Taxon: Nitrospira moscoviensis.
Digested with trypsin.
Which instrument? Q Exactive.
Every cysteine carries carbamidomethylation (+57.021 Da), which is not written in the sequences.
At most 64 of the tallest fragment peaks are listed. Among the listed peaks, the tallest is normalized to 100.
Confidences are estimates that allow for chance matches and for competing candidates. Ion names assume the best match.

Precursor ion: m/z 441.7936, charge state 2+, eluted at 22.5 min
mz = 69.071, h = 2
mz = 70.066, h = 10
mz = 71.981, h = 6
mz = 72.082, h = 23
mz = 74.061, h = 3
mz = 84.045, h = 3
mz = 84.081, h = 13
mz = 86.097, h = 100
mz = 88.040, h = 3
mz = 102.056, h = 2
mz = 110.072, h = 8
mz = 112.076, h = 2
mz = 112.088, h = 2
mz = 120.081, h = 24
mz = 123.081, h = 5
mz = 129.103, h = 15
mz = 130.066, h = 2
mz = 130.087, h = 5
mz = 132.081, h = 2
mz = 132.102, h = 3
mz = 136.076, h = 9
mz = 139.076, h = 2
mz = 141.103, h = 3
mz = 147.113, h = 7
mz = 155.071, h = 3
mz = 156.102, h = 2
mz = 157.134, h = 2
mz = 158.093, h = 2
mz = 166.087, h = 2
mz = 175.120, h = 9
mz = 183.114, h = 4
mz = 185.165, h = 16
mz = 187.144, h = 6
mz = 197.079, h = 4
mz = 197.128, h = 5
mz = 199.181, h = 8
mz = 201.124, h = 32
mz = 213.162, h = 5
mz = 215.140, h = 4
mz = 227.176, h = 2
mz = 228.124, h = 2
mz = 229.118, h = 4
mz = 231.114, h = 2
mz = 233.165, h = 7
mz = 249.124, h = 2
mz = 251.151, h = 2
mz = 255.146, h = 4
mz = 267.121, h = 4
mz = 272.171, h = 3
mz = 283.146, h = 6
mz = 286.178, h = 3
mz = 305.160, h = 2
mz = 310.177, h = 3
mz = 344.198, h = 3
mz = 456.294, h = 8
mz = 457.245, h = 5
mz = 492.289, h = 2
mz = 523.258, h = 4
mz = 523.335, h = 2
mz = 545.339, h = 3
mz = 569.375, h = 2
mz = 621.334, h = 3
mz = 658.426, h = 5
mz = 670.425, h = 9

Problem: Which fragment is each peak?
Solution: 175.120 y_1, 272.171 y_2, 456.294 y_4, 569.375 y_5, 670.425 y_6, 213.162 b_2, 158.093 y_1-17, 255.146 y_2-17, 185.165 a_2, 183.114 int(VT-18), 187.144 int(TL-28), 197.128 int(TL-18), 201.124 int(VT), 215.140 int(TL), 286.178 int(TLA), 70.066 immonium P, 72.082 immonium V, 74.061 immonium T, 86.097 immonium L/I, 112.088 immonium R-17

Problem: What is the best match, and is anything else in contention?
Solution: LVTLALPR
Probability: 0.98

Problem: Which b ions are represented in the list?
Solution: b2.